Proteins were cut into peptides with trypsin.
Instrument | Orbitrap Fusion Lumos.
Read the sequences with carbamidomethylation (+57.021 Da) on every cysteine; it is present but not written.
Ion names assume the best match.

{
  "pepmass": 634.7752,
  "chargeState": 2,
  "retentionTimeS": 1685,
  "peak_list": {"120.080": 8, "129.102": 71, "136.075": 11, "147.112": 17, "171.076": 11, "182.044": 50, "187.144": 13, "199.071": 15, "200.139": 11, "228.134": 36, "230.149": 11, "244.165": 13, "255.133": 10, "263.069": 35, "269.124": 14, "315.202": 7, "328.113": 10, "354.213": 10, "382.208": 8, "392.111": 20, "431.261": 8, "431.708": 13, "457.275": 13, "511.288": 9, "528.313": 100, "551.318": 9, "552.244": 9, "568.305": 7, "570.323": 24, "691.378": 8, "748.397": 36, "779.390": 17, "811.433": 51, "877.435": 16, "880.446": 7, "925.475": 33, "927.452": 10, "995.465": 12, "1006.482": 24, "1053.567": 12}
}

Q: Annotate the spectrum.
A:
y1 +K 147.112
y4 +GNL 431.261
y5 +P 528.313
y6 +Y 691.378
y7 +G 748.397
y8 +E 877.435
y9 +E 1006.482
b2 +DM[Oxidation] 263.069
b3 +E 392.111
y1-H2O 129.102
y5-NH3 511.288
b2-CH4SO 199.071
b3-CH4SO 328.113
internal PGN 269.124
internal PGNL 382.208
imm. Y 136.075

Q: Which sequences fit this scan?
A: DM[Oxidation]EEGYPGNLK [99%]
Probably mixed in: ITKNPYAGYLK/2 at m/z 634.35, with b4 457.275, y5 551.318, y7 811.433, y8 925.475, y9 1053.567